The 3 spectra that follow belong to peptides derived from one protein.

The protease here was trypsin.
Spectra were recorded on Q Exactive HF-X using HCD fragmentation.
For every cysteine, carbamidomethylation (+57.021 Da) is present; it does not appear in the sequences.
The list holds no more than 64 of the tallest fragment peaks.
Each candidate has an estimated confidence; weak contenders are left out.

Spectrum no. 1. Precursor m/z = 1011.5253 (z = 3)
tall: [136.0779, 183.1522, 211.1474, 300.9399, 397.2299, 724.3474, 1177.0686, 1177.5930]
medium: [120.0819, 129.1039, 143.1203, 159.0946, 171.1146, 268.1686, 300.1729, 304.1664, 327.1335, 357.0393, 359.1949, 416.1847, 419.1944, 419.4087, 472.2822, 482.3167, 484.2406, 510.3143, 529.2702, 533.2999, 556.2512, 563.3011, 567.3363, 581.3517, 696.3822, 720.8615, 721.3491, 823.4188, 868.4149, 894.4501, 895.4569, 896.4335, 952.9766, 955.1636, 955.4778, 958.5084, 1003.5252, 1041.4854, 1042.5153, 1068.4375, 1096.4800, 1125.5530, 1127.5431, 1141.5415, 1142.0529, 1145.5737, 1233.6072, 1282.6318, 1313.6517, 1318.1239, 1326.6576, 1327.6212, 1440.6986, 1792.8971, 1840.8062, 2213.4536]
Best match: AVPIWIADYVLSTYGTGAIM(ox)AVPAHDER
Probability: 99%
Alternatives: n/a
Ion assignments:
724.3474 → y6
397.2299 → PIW internal
136.0779 → immonium Y
1177.0686 → y22++
143.1203 → a2
1233.6072 → y23++
304.1664 → y2
1142.0529 → y21++ 13C
581.3517 → PIWIA internal
1326.6576 → y24++
510.3143 → PIWI internal
268.1686 → b3
896.4335 → y17++
1041.4854 → y9
159.0946 → immonium W
1141.5415 → y21++
823.4188 → y7
895.4569 → y8 13C
1282.6318 → y12
894.4501 → y8
1318.1239 → y24-NH3++
567.3363 → b5
556.2512 → y4
720.8615 → y14++
952.9766 → y18++
696.3822 → PIWIAD internal
1440.6986 → y14
419.1944 → y3
171.1146 → b2

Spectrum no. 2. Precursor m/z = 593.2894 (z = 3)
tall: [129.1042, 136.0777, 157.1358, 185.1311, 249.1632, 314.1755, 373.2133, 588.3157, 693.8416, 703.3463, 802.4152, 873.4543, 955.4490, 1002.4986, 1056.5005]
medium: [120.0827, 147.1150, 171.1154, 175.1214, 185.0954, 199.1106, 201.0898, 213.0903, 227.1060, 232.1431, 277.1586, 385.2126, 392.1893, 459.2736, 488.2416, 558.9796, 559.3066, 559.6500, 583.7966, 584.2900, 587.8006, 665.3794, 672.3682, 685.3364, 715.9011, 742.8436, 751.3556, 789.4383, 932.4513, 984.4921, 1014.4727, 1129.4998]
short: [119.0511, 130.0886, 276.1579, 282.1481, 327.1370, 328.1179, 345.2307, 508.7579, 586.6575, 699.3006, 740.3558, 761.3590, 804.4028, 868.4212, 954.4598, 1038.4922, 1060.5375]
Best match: YIDPDNKEMLADPEK
Probability: 99%
Alternatives: n/a
Ion assignments:
136.0777 → immonium Y
249.1632 → a2
373.2133 → y3
693.8416 → y12++
129.1042 → y1-H2O
751.3556 → y13++
277.1586 → b2
147.1150 → y1
932.4513 → y8
392.1893 → b3
488.2416 → y4
672.3682 → y6
587.8006 → y10++
742.8436 → b13-H2O++
328.1179 → DPD internal
130.0886 → y1-NH3
276.1579 → y2
327.1370 → PDN internal

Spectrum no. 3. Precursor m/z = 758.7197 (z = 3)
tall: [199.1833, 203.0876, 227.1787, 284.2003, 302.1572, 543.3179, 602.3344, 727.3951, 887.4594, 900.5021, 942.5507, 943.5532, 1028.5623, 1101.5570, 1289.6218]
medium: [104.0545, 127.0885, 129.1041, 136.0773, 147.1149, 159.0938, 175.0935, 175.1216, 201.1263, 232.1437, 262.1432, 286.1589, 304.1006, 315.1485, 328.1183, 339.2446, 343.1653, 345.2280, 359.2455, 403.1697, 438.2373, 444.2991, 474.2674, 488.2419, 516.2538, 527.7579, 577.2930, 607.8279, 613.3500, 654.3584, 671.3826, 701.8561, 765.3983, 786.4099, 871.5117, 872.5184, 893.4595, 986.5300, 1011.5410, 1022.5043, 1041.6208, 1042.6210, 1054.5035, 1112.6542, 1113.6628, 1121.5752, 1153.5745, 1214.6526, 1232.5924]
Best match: SRGNVVNPDDVVEQYGADALR
Probability: 99%
Alternatives: n/a
Ion assignments:
602.3344 → y6
727.3951 → b7
1022.5043 → y9
175.1216 → y1
765.3983 → y7
1054.5035 → b10
1121.5752 → y10
893.4595 → y8
136.0773 → immonium Y
613.3500 → b6
1153.5745 → b11
527.7579 → b10++
359.2455 → y3
577.2930 → b11++
Likely co-fragmented peptide: IIGMDVTDQPALDK, charge 2, m/z 758.40; its peaks: y1 147.1149, b2 227.1787, y2 262.1432, b3 284.2003, y5 543.3179, y6 671.3826, y7 786.4099, y8 887.4594, y9 986.5300, y10 1101.5570, y11 1232.5924, y12 1289.6218

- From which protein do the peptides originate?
  Leucine--tRNA ligase (leuS, A0A2X0SDT2, Brochothrix thermosphacta).

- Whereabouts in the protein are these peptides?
  AVPIWIADYVLSTYGTGAIMAVPAHDER (317-344), YIDPDNKEMLADPEK (503-517), SRGNVVNPDDVVEQYGADALR (580-600).

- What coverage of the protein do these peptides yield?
  A total of 64 of 805 residues (8%).